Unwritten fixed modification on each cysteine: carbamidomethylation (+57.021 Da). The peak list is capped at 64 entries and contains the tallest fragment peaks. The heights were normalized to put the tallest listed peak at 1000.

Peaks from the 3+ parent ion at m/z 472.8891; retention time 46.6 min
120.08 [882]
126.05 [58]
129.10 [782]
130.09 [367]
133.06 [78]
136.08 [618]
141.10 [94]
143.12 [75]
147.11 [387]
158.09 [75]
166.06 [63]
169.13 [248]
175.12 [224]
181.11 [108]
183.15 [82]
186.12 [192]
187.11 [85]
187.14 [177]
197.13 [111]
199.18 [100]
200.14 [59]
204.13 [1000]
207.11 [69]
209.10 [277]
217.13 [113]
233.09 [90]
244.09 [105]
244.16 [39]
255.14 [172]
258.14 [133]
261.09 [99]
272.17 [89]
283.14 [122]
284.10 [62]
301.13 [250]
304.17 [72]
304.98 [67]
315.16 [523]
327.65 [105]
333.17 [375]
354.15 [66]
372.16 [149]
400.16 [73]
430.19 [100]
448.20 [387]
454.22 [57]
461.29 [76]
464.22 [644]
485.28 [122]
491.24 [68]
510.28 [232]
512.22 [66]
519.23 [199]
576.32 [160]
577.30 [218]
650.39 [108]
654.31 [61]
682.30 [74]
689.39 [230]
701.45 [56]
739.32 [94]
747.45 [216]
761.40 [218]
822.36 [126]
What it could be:
1) FYHAYGTLMEGK, 99%
Modified residues: none
Elemental formula: C66H93N15O18S
Precursor error: -6.3 ppm
Explained intensity: 67%
Bonds covered: 9 of 11
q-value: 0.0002
From protein: Tetratricopeptide repeat protein 21B (Ttc21b, Q0HA38)
Protein positions: 41-52
Protein's organism: Mus musculus
Stretches of unproven order: F1-H3
Fragment matches: [(120.08, "imm(F)"), (129.10, "y1-H2O+"), (130.09, "y1-NH3+"), (136.08, "imm(Y)"), (147.11, "y1+"), (181.11, "HA-CO internal"), (186.12, "y2-H2O+"), (187.11, "y2-NH3+"), (204.13, "y2+"), (209.10, "HA internal"), (233.09, "ME-CO internal"), (261.09, "ME internal"), (283.14, "a2+"), (301.13, "YH internal"), (315.16, "y3-H2O+"), (333.17, "y3+"), (372.16, "YHA internal"), (430.19, "b3-H2O+"), (448.20, "b3+"), (464.22, "y4+"), (491.24, "a4+"), (519.23, "b4+"), (577.30, "y5+"), (654.31, "a5+"), (682.30, "b5+"), (739.32, "b6+"), (822.36, "b7-H2O+")]

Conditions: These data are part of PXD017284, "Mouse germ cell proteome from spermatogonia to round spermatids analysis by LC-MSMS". The sample was taken from Mus musculus. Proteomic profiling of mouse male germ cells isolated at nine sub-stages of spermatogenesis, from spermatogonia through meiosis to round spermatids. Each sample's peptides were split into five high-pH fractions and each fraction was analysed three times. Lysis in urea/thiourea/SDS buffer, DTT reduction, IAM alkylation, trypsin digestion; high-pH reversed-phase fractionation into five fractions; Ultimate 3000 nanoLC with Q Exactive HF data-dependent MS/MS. Conditions of this sample: material: male germ cells; fraction: fraction 4. Proteins were cut into peptides with trypsin. MS instrument: Q Exactive HF | fragmentation: HCD.